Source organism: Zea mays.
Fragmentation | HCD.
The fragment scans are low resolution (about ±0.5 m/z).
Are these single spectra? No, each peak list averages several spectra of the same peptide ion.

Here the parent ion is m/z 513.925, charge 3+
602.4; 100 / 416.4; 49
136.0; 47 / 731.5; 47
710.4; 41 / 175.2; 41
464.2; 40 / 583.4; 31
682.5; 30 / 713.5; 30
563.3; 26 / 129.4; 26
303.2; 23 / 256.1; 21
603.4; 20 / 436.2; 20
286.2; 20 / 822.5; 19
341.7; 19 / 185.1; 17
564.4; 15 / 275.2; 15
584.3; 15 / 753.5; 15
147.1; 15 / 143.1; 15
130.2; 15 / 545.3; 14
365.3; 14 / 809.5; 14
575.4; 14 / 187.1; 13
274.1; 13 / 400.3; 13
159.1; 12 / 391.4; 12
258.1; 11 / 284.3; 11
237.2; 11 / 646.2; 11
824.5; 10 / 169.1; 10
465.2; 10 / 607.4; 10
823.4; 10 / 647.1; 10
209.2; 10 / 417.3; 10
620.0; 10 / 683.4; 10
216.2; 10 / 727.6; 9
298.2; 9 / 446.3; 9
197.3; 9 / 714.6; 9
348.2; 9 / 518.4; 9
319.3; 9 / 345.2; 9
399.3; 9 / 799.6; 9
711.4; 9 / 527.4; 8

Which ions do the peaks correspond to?
175.2 -> y1 +R, 303.2 -> y2 +Q, 416.4 -> y3 +L, 602.4 -> y5 +GE, 731.5 -> y6 +E, 607.4 -> y10(2+), 464.2 -> b3 +YYH, 563.3 -> b4 +V, 710.4 -> b5 +F, 809.5 -> b6 +V, 286.2 -> y2-NH3, 446.3 -> b3-H2O, 682.5 -> a5, 545.3 -> y4 or b4-H2O, 136.0 -> Y immonium, 417.3 -> y3 M+1, 465.2 -> b3 M+1, 603.4 -> y5 M+1, 711.4 -> b5 M+1

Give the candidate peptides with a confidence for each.
YYHVFVEGELQR
Estimated confidence: 99%